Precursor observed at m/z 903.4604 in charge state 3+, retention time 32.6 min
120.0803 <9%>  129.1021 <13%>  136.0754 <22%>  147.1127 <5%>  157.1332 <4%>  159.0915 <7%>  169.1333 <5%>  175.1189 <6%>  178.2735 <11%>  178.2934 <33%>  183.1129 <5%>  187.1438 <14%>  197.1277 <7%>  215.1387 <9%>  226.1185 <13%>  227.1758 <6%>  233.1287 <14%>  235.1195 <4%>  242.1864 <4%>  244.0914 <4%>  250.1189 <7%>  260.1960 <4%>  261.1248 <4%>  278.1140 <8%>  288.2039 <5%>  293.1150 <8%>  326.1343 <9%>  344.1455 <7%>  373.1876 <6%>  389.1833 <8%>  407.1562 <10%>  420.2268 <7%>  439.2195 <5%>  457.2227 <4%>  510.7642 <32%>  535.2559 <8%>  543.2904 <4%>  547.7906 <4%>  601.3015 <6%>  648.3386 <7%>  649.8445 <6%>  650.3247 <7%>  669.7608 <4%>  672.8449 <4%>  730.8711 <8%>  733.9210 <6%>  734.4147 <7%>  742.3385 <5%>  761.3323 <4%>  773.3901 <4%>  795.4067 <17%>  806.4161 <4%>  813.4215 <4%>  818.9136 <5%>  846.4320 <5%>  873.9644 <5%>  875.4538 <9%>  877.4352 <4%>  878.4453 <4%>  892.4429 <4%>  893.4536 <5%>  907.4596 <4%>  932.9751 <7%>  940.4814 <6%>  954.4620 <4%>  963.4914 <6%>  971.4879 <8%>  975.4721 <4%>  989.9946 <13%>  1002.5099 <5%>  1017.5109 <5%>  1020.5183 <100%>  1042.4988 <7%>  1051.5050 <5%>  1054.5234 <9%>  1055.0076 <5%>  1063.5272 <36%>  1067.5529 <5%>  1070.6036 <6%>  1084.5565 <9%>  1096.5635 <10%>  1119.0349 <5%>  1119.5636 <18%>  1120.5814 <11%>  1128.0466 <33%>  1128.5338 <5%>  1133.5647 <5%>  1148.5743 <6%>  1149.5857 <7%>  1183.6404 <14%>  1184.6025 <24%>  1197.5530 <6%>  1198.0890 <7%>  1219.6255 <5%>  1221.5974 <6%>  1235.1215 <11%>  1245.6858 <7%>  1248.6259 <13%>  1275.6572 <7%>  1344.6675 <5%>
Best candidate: DGVGDGQLKTLVNYEVPQFLDC[Carbamidomethyl]LK
Conf.: almost certain
Modified residues: carbamidomethylation on C22 | Molecular formula: C120H190N30O39S | Precursor error: +2.5 ppm | Bond coverage: 13 of 23 | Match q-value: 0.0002 | Protein's organism: Mus musculus | Measured neutral mass: 2707.359 Da | Residues the ladder does not order: D1-L8, K9-T10, N13-Y14, E15-V16
Interpreted peaks: 120.0803 -> imm. F, 129.1021 -> y1-H2O, 136.0754 -> imm. Y, 147.1127 -> y1, 242.1864 -> y2-H2O, 260.1960 -> y2, 373.1876 -> PQF internal, 407.1562 -> NYE internal, 420.2268 -> y3, 510.7642 -> y8^2, 535.2559 -> y4, 601.3015 -> PQFLD internal, 648.3386 -> y5, 730.8711 -> b14^2, 742.3385 -> b8, 761.3323 -> PQFLDC[Carbamidomethyl] internal, 795.4067 -> y6, 893.4536 -> b17^2, 954.4620 -> b10-NH3, 971.4879 -> b10, 1002.5099 -> y8-H2O, 1020.5183 -> y8, 1067.5529 -> b11-NH3, 1084.5565 -> b11, 1183.6404 -> b12, 1248.6259 -> y10

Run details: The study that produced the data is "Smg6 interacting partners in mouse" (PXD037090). Derived from Mus musculus. Cleaved with trypsin. The instrument was LTQ Orbitrap Elite, and the fragmentation method was HCD.